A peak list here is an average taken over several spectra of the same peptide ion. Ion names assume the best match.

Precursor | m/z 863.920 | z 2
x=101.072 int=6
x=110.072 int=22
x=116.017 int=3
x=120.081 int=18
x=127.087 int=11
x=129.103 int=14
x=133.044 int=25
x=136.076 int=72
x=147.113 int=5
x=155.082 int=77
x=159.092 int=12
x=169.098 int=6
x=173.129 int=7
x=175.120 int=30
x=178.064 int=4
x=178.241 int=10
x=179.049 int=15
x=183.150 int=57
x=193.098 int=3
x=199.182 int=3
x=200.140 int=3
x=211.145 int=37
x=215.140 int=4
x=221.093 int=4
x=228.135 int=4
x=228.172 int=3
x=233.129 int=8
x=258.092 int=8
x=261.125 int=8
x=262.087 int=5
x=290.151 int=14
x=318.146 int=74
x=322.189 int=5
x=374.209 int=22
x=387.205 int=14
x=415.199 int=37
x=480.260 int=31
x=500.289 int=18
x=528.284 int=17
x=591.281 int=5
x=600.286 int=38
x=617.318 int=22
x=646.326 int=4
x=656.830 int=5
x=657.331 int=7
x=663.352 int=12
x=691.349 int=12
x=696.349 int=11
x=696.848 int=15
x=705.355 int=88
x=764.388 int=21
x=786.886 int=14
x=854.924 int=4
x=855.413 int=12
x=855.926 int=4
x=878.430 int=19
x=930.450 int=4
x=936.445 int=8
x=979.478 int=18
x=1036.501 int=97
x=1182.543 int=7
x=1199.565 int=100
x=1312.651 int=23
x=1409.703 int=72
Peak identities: imm H = 110.072, imm F = 120.081, a2 = 127.087, imm Y = 136.076, b2 = 155.082, y1 = 175.120, int. PI-CO = 183.150, int. GY-CO = 193.098, int. PI = 211.145, int. GY = 221.093, int. YP-CO = 233.129, int. YP = 261.125, a3 = 290.151, b3 = 318.146, y2 = 322.189, int. YPI = 374.209, a4 = 387.205, b4 = 415.199, y4 = 480.260, a5 = 500.289, b5 = 528.284, y10-H2O 2+ = 591.281, y10 2+ = 600.286, y5 = 617.318, int. PIYGTN = 646.326, y11 2+ = 656.830, y11 2+ M+1 = 657.331, a6 = 663.352, b6 = 691.349, y12-H2O 2+ = 696.349, y12-NH3 2+ = 696.848, y12 2+ = 705.355, y6 = 764.388, y13 2+ = 786.886, p-H2O 2+ = 854.924, p-NH3 2+ = 855.413, p-NH3 2+ M+1 = 855.926, y7 = 878.430, y8 = 979.478, y9 = 1036.501, y10-NH3 = 1182.543, y10 = 1199.565, y11 = 1312.651, y12 = 1409.703
Top hit: PGYPIYGTNFHGTFR 0.99
Elemental formula: C82H111N21O21
Share of listed intensity explained: 89%
Protein: Keratin-associated protein 7-1 (KRTAP7-1, Q8IUC3)
Location: 12-26
Organism: Homo sapiens
Residues whose order the peaks leave open: P1-G2, G12-T13

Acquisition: Sample from Homo sapiens. The method of fragmentation was HCD.